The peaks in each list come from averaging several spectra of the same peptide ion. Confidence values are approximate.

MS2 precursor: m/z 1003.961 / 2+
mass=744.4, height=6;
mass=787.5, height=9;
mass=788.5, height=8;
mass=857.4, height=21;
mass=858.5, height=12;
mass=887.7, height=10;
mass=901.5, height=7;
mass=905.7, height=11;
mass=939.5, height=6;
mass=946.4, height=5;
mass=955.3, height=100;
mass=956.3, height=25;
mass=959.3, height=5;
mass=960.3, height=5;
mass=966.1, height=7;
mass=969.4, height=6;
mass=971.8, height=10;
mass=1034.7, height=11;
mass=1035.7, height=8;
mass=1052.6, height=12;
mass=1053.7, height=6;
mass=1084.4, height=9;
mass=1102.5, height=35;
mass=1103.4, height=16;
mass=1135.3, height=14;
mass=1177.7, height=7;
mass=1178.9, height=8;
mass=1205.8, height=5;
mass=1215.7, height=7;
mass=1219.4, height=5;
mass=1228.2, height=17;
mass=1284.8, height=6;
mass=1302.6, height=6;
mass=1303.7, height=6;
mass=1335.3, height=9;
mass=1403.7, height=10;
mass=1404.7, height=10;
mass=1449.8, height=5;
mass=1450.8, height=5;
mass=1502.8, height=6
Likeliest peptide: YIDIVTSLFPNWKDS[+79.9663]E
How sure: 0.99
Other possibilities: none
PTMs: phosphorylation on S15
Monoisotopic mass: 2005.9074 Da
Explained intensity: 41%
Bond coverage: 8 of 15
Stretches of unproven order: Y1-I4, P10-N11, K13-E16
Peak labels: 744.4 -> y5, 857.4 -> y7-98, 887.7 -> b8-18, 905.7 -> b8, 1034.7 -> b9-18, 1035.7 -> b9-18 iso1, 1052.6 -> b9, 1053.7 -> b9 iso1, 1084.4 -> y8-18, 1102.5 -> y8, 1103.4 -> y8 iso1, 1215.7 -> y9, 1302.6 -> y10, 1403.7 -> y11, 1404.7 -> y12-98, 1449.8 -> b12, 1450.8 -> b12 iso1, 1502.8 -> y12

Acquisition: Sample organism: Plasmodium falciparum. Fragmentation was carried out by CID. Low-resolution MS/MS; allow 0.5 m/z on fragment masses.